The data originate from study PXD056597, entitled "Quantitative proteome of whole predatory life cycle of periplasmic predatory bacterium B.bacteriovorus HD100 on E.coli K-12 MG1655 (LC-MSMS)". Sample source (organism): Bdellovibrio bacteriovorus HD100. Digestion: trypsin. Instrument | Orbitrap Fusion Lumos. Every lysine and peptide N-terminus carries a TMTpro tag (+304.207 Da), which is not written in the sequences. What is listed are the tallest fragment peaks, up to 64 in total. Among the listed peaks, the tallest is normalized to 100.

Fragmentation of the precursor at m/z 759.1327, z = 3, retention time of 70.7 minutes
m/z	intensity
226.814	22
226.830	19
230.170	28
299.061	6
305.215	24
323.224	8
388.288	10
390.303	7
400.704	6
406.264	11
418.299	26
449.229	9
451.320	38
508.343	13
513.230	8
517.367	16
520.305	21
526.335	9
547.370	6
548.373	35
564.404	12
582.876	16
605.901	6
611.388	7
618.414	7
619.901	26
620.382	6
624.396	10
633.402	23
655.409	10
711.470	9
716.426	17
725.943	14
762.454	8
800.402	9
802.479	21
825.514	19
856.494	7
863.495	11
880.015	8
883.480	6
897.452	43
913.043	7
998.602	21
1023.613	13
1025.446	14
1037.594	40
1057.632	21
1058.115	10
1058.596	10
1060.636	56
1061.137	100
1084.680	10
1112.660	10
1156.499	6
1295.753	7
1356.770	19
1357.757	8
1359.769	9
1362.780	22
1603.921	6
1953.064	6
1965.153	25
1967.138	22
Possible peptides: {"LVTTSKPDNFLK": "99%"}
PTMs: only the fixed ones | Calculated mass: 2274.3769 Da | Precursor error: -0.3 ppm | Intensity explained: 25% | Bond coverage: 8 of 11 | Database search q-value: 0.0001 | Protein's organism: Bdellovibrio bacteriovorus | Order taken from the database: T4-K6, P7-D8
Peak identities:
305.215 cleaved tag
390.303 a1
418.299 b1
451.320 y1
517.367 b2
564.404 y2
611.388 b6-NH3++
618.414 b3
619.901 b6++
711.470 y3
725.943 b8++
825.514 y4
856.494 b10++
880.015 y10++
913.043 b11++
1037.594 y6